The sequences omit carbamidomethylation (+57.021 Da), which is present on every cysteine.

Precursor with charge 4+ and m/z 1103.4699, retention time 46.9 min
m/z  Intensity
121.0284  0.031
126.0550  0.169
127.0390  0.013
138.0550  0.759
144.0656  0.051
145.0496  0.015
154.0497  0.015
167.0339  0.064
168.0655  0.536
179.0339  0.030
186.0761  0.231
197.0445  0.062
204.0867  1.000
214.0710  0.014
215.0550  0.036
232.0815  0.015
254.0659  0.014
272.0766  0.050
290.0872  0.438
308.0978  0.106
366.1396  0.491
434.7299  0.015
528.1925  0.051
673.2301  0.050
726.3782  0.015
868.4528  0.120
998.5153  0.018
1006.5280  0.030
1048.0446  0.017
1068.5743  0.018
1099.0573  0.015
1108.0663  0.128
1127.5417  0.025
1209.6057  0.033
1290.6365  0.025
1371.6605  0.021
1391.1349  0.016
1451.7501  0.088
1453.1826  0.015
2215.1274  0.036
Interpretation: unidentified
Measured neutral mass: 4409.850 Da

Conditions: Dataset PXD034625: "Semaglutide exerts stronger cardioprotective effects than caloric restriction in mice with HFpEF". Taxonomy: Mus musculus. Sample conditions: material: blood plasma. Enzyme: trypsin. Ion dissociation was performed by HCD.